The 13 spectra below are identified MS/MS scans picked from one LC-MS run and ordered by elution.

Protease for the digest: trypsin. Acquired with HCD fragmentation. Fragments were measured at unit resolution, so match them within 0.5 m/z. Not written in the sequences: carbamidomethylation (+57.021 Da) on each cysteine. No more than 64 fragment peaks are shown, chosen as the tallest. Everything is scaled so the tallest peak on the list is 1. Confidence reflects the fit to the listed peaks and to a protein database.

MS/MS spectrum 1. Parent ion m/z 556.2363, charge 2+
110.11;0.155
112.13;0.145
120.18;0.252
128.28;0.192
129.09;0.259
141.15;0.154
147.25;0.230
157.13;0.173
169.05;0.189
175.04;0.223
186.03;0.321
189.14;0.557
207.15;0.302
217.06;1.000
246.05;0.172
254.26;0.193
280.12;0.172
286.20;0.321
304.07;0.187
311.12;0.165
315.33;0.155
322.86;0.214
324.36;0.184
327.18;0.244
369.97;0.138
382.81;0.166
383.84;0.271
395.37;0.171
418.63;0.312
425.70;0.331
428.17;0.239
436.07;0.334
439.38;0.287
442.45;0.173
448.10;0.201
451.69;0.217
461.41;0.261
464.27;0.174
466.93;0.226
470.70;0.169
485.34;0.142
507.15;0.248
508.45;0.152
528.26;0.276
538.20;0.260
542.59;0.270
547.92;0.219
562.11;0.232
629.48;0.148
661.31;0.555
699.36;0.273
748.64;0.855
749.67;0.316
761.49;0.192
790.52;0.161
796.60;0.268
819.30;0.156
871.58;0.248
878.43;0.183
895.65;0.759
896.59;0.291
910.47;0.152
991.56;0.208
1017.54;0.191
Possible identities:
1. SEFSGENADR 0.98
Labelled peaks: 217.06 b2; 748.64 y7; 895.65 y8; 189.14 a2; 661.31 y6; 749.67 y7 isotope; 896.59 y8 isotope; 120.18 imm. F; 175.04 y1; 878.43 y8-NH3; 157.13 y1-H2O; 508.45 b5

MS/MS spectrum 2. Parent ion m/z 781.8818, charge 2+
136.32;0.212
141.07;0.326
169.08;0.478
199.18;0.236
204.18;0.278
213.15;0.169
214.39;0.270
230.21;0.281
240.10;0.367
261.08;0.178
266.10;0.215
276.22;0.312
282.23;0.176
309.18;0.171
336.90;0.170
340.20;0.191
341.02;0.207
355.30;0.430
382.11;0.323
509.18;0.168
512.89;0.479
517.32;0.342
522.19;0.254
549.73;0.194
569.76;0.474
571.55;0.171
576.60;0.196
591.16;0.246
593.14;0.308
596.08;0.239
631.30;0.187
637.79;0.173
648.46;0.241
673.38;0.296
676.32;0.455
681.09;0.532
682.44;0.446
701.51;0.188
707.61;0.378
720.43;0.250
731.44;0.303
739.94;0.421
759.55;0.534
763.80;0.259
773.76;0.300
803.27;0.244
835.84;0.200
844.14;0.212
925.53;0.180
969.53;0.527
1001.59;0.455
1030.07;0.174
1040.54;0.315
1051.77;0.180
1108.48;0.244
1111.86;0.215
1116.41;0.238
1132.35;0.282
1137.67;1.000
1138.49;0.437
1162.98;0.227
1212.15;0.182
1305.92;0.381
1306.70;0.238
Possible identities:
1. EQPAPAGETPNQPAR 0.90
Labelled peaks: 1137.67 y11; 969.53 y9; 569.76 y11(2+); 682.44 y6; 1138.49 y11 isotope; 355.30 b3; 1305.92 y13; 240.10 b2-H2O; 1040.54 y10; 230.21 a2

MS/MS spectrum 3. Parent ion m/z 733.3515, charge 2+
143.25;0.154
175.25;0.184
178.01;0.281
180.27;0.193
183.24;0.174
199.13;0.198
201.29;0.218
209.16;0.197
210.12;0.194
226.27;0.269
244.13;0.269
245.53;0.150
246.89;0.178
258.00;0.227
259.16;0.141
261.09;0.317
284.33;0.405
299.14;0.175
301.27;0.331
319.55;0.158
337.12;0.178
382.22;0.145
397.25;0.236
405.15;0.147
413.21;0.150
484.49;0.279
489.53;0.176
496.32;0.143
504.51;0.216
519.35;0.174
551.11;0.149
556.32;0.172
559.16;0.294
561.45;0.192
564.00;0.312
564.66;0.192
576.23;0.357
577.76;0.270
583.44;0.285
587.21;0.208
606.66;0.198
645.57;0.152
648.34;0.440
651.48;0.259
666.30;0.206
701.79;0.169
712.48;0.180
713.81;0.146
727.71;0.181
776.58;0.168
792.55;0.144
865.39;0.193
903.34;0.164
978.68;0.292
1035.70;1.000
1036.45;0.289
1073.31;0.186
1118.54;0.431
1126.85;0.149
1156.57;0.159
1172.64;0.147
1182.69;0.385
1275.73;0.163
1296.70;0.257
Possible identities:
1. AVLM(+15.99)GGEESGGLSSR 0.99
Labelled peaks: 1035.70 y11; 648.34 y13(2+); 284.33 b3; 1182.69 y12; 576.23 y6; 978.68 y10; 175.25 y1; 519.35 y5; 143.25 a2; 645.57 y7-H2O; 792.55 y8

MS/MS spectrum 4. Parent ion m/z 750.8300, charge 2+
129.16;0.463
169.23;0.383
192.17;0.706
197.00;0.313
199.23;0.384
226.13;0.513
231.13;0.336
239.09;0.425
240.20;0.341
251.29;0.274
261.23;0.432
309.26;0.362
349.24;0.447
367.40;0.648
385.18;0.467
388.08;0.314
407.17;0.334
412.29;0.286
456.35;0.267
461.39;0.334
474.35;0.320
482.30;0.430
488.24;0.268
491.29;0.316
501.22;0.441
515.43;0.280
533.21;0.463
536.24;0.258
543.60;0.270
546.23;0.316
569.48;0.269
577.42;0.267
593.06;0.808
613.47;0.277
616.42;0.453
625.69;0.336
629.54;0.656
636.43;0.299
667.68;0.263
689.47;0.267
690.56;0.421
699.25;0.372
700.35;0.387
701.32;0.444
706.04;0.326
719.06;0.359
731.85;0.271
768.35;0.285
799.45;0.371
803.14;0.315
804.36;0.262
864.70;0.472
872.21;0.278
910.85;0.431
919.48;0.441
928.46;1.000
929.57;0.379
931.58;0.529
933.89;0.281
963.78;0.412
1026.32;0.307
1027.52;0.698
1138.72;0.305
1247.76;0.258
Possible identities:
1. ENTEVEVAM(+15.99)YGDK 0.99
Labelled peaks: 928.46 y8; 1027.52 y9; 629.54 y11(2+); 226.13 b2-H2O; 129.16 y1-H2O; 482.30 y4; 700.35 y6; 929.57 y8 isotope; 799.45 y7; 474.35 b4

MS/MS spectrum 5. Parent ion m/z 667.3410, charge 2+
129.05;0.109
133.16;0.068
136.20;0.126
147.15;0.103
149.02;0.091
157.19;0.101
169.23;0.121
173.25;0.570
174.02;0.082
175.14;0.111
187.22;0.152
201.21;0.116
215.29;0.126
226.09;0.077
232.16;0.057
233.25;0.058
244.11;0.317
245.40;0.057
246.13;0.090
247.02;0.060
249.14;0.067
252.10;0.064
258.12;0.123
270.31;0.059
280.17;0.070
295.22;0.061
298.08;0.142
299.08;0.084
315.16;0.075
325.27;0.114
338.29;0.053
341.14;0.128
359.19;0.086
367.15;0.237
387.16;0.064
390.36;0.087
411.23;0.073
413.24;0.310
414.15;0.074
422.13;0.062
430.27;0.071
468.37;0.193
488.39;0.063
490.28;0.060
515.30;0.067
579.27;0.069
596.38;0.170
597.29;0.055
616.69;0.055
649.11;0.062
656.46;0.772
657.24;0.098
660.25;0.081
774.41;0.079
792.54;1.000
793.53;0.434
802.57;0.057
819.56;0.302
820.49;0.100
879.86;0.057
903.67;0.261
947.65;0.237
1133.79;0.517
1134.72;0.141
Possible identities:
1. TVGEQYPALEAR 0.99
Labelled peaks: 656.46 y6; 173.25 a2; 1133.79 y10; 819.56 y7; 947.65 y8; 1134.72 y10 isotope; 136.20 imm. Y; 258.12 b3; 201.21 b2; 175.14 y1; 157.19 y1-H2O; 820.49 y7 isotope; 246.13 y2; 359.19 a4; 660.25 b6-H2O; 515.30 b5; 387.16 b4; 488.39 y4; 802.57 y7-NH3

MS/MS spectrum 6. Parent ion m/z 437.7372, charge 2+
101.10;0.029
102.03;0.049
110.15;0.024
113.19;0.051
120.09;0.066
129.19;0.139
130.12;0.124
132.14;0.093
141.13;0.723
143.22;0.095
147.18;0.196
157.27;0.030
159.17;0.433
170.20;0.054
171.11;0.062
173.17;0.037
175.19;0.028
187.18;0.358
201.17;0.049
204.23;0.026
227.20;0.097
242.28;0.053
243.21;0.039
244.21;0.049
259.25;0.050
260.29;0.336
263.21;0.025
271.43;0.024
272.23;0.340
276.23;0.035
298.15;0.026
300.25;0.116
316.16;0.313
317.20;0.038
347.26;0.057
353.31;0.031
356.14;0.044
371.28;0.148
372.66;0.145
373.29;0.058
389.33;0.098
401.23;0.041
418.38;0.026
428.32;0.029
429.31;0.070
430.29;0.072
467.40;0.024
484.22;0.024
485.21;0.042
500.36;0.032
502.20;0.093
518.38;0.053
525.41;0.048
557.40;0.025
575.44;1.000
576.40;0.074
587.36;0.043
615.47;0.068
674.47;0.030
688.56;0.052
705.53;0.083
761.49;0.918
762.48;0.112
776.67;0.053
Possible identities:
1. EGIWIEK 0.90
2. GEIWIEK 0.05
Labelled peaks for the leading candidate: 575.44 y4; 187.18 b2; 272.23 a3; 147.18 y1; 371.28 y3-H2O; 129.19 y1-H2O; 300.25 b3; 389.33 y3; 576.40 y4 isotope; 688.56 y5; 259.25 y2-NH3; 276.23 y2; 557.40 y4-H2O

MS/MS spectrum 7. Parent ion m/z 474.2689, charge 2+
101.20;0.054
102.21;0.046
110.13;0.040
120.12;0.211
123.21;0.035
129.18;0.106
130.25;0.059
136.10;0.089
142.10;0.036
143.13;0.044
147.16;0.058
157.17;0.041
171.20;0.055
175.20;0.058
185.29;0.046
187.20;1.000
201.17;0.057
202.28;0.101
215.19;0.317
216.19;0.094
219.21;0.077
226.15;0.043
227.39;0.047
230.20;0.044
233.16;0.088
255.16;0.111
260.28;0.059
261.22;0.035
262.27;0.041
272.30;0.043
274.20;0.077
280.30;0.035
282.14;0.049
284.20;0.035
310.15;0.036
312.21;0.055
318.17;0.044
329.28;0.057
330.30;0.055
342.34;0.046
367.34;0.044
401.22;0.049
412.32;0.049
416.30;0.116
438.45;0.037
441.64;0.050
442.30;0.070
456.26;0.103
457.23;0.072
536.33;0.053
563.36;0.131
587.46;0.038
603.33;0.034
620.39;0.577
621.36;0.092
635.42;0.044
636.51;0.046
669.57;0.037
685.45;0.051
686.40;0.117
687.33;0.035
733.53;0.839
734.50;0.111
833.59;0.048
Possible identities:
1. TIIGFGSPR 0.99
Labelled peaks: 187.20 a2; 733.53 y7; 620.39 y6; 215.19 b2; 120.12 imm. F; 563.36 y5; 416.30 y4; 255.16 y2-NH3; 734.50 y7 isotope; 621.36 y6 isotope; 175.20 y1; 272.30 y2; 157.17 y1-H2O; 603.33 y6-NH3

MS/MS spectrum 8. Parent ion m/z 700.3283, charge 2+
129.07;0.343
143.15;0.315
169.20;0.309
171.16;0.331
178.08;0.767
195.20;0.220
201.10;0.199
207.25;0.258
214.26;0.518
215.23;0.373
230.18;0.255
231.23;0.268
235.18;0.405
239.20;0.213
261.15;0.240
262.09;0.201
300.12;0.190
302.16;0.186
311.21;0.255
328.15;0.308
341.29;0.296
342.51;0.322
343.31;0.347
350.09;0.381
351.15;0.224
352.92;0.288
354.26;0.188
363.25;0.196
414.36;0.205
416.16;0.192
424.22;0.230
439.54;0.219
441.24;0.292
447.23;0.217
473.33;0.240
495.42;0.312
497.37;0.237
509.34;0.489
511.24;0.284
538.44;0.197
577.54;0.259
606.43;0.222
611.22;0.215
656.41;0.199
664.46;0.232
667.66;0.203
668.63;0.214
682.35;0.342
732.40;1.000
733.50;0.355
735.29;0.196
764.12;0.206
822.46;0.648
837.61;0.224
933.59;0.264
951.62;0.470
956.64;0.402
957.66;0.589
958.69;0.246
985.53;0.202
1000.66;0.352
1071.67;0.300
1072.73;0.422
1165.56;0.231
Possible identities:
1. DGGVAYAVDQYNK 0.90
Labelled peaks: 1000.66 y8; 129.07 y1-H2O; 1071.67 y9; 230.18 b3; 311.21 b4-H2O; 261.15 y2; 424.22 y3; 837.61 y7; 667.66 y5

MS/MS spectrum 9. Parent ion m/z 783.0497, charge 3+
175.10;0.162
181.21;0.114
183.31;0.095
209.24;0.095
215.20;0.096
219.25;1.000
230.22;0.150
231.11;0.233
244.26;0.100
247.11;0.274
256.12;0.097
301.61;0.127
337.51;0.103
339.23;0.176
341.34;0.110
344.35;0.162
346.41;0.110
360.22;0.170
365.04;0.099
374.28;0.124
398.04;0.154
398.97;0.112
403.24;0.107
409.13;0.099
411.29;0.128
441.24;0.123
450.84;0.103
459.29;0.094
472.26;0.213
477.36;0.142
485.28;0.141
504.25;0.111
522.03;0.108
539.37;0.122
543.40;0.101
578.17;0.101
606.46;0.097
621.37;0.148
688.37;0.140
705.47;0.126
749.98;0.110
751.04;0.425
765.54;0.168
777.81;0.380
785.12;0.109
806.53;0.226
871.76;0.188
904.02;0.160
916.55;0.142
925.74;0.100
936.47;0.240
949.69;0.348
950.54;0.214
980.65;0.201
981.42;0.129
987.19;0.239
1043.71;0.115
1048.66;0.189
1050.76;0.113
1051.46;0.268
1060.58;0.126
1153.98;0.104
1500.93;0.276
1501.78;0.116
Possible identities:
1. FVETEIQPLNQVGDQEGCKR 0.90
Labelled peaks: 219.25 a2; 751.04 y13(2+); 949.69 y8; 1500.93 y13; 1051.46 y18(2+); 950.54 y8 isotope; 1048.66 y9; 871.76 y15(2+); 175.10 y1; 477.36 b4; 1501.78 y13 isotope; 606.46 b5; 459.29 b4-H2O

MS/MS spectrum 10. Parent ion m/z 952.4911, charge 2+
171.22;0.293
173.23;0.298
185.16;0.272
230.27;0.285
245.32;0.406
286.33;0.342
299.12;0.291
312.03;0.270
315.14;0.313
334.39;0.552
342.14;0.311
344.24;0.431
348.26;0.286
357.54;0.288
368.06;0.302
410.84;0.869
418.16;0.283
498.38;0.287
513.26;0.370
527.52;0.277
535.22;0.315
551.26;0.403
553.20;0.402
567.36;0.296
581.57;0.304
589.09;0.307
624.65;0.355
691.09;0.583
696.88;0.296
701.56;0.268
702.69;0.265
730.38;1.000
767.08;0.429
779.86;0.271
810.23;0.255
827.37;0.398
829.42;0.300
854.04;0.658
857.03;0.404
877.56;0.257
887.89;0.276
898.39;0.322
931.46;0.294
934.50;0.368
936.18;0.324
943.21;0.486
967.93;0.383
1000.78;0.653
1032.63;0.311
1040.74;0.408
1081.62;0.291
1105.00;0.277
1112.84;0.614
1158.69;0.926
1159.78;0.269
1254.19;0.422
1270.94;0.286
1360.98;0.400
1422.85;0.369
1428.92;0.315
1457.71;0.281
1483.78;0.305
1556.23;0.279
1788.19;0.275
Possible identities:
1. FDAVITVTGGGPSGQADAIK 0.90
Labelled peaks: 1158.69 y13; 1000.78 y11; 334.39 b3; 245.32 b2-H2O; 829.42 b8-H2O; 1159.78 y13 isotope

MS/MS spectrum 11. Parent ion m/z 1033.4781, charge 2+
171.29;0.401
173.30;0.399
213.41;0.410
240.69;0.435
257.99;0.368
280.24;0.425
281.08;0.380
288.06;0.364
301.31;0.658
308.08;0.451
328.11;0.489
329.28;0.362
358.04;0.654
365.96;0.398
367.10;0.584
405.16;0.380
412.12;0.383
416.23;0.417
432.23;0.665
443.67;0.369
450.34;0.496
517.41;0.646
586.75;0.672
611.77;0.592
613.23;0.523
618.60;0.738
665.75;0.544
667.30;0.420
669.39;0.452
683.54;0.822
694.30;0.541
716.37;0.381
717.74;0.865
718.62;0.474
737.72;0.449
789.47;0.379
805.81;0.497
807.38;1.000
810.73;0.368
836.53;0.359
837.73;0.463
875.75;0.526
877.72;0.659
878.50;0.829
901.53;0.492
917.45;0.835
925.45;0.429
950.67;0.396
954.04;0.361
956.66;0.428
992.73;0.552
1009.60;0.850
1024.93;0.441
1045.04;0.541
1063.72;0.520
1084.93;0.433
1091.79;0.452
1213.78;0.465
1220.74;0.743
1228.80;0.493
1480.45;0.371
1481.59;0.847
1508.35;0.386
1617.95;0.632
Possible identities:
1. AM(+15.99)TGPEGADEVNAAAVDYLR 0.90
Labelled peaks: 807.38 y7; 878.50 y8; 1220.74 y11; 992.73 y9; 1091.79 y10; 1024.93 p-H2O(2+); 288.06 y2

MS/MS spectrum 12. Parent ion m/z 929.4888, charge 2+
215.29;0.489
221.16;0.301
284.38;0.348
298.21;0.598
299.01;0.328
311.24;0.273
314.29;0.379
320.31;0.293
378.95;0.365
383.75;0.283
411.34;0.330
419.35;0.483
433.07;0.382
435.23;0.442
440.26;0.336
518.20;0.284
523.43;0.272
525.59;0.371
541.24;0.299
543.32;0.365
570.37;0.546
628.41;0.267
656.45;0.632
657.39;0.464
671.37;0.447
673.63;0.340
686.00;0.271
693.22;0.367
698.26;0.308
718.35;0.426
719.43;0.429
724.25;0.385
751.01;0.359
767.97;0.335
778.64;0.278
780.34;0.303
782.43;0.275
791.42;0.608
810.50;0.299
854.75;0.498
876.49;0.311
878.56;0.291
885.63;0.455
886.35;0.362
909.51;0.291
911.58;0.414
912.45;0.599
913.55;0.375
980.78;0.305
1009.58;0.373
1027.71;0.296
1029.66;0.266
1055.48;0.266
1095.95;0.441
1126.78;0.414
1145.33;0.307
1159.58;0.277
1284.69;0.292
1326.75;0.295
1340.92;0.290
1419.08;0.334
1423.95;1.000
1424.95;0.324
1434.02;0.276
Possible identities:
1. YGLTPAEVDQLTGPALGR 0.99
Labelled peaks: 1423.95 y14; 912.45 y9; 570.37 y6; 671.37 y7; 435.23 b4; 1126.78 y11; 913.55 y9 isotope; 1424.95 y14 isotope; 221.16 b2; 810.50 y16-H2O(2+); 1027.71 y10; 1326.75 y13; 1159.58 a11; 628.41 y12(2+)

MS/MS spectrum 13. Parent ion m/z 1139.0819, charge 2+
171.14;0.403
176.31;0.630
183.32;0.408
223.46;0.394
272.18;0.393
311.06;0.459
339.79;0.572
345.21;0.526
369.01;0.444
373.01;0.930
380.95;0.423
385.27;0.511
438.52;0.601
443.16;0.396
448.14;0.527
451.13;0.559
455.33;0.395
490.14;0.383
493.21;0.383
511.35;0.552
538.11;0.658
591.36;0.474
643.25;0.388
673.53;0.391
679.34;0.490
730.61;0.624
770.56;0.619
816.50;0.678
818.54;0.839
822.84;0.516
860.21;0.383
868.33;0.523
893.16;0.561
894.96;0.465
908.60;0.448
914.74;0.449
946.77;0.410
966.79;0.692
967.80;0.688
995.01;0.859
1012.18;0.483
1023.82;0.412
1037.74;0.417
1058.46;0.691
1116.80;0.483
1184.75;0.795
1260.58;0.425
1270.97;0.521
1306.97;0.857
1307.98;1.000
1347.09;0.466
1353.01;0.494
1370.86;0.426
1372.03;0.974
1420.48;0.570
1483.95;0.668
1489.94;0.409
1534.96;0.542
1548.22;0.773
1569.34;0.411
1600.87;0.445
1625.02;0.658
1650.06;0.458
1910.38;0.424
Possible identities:
1. M(+15.99)TDSNTQLSVM(+15.99)APVGAALLGLR 0.90
Labelled peaks: 1184.75 y12; 966.79 y10; 1483.95 y15; 770.56 y8; 451.13 b4; 345.21 y3; 1370.86 y14; 1037.74 y11